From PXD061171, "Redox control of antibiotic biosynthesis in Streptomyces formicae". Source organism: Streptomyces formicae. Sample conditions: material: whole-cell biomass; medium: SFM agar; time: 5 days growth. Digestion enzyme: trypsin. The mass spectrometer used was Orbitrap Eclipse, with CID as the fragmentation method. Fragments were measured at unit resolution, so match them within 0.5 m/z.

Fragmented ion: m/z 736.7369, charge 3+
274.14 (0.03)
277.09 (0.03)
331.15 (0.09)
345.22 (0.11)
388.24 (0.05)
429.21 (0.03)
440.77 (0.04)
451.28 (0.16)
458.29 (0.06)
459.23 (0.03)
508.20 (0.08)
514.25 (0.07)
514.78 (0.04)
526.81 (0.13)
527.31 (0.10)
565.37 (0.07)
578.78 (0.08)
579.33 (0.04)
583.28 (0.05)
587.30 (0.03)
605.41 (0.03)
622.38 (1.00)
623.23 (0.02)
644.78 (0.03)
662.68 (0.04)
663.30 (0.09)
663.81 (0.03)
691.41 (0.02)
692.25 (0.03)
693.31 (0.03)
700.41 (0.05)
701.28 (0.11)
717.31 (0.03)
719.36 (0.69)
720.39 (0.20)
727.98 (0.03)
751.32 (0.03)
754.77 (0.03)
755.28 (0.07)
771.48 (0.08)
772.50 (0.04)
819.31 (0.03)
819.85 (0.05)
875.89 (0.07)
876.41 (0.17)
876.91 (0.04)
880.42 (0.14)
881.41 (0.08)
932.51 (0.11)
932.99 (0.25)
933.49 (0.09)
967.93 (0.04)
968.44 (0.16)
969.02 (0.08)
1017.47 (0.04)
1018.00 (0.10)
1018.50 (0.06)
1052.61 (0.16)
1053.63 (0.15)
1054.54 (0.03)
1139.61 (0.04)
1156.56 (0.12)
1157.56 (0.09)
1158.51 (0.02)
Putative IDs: {"[+304.2071]-YDPAEFEPALAELLAVR": "99%"}
Calculated mass: 2207.1799 Da
Intensity explained: 44%
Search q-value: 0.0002
Protein match: Alpha-N-acetylglucosaminidase (KY5_6565c, A0A291QJF1)
Position in protein: 529-545
Neutral mass: 2207.189 Da
Assignments:
- 274.14: y2
- 345.22: y3
- 458.29: y4
- 526.81: y10^2
- 565.37: b2-H2O
- 583.28: b2
- 663.30: b9^2 or b3-NH3
- 700.41: y6
- 719.36: b10^2
- 751.32: b4
- 771.48: y7
- 772.50: y7 M+1
- 876.41: b13^2
- 880.42: b5
- 881.41: b5 M+1
- 932.99: b14^2
- 968.44: b15^2
- 1018.00: b16^2
- 1052.61: y10
- 1156.56: b7
- 1157.56: b7 M+1